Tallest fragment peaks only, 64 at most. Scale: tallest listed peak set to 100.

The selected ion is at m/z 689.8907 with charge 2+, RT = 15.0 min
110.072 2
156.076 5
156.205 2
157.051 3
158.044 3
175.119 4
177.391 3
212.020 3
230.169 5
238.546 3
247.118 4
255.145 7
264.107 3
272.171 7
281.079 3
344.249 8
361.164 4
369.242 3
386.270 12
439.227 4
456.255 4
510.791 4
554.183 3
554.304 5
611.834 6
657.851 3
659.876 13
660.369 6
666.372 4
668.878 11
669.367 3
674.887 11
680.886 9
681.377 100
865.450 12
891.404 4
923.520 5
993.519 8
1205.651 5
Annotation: 175.119 y1+, 272.171 y2+, 456.255 y4+, 865.450 y8+, 386.270 b1+, 923.520 b6+, 510.791 b7++, 554.304 b8++, 255.145 y2-NH3+, 439.227 y4-NH3+, 680.886 p-H2O++, 230.169 tag ion
Candidate: [+229.1629]-RQPSPQPSPR
Conf.: 99%
Mass error: -0.8 ppm | From protein: Serine/arginine repetitive matrix protein 2 (Srrm2, Q8BTI8) | Neutral mass: 1377.767 Da | Stretches of unproven order: P3-Q6

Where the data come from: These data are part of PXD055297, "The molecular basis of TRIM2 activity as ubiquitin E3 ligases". Species listed for the study: Homo sapiens and Mus musculus. The sample: method: TMT isobaric labelling, high pH reversed-phase fractionation, nanoLC-MS/MS DDA; fraction: fraction 3. Digest: trypsin. MS/MS fragmentation: HCD.